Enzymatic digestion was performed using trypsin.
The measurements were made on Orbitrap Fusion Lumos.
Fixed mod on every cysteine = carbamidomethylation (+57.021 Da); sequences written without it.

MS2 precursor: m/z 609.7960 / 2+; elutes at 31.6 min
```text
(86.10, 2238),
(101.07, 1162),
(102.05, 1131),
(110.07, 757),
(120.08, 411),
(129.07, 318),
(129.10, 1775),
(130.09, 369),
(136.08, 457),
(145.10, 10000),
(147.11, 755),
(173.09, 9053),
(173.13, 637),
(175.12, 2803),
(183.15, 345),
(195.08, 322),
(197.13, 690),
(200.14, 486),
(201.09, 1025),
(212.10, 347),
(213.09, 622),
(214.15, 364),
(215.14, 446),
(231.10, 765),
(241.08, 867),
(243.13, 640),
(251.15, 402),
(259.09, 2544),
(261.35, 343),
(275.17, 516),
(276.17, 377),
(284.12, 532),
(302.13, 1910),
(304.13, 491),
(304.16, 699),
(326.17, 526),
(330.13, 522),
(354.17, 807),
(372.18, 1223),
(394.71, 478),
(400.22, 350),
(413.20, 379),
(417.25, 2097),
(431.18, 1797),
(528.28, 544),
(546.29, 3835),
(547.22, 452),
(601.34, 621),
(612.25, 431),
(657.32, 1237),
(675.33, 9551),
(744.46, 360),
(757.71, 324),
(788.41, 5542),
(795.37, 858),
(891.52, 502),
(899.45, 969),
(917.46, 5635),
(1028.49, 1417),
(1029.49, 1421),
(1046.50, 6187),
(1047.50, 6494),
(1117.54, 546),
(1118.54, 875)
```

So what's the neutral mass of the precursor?
The m/z less the proton mass (1.00728), all multiplied by 2, is 1217.577 Da.

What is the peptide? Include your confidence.
TAEEIEELER
Certainty: 99%

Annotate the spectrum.
175.12 -> y1 +R | 304.16 -> y2 +E | 417.25 -> y3 +L | 546.29 -> y4 +E | 675.33 -> y5 +E | 788.41 -> y6 +I | 394.71 -> y6^2 | 917.46 -> y7 +E | 1046.50 -> y8 +E | 1117.54 -> y9 +A | 173.09 -> b2 +TA | 302.13 -> b3 +E | 431.18 -> b4 +E | 400.22 -> y3-NH3 | 528.28 -> y4-H2O | 657.32 -> y5-H2O | 899.45 -> y7-H2O | 1028.49 -> y8-H2O | 284.12 -> b3-H2O | 145.10 -> a2 | 201.09 -> int. AE | 215.14 -> int. EI-CO | 231.10 -> int. EE-CO | 241.08 -> int. EE-H2O | 243.13 -> int. EI | 259.09 -> int. EE | 330.13 -> int. AEE | 354.17 -> int. EEI-H2O | 372.18 -> int. EEI | 86.10 -> Imm-L/I | 102.05 -> Imm-E | 1029.49 -> y8-H2O M+1 | 1047.50 -> y8 M+1

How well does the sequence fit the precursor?
The computed m/z is 609.7961; the error is therefore -0.1 ppm.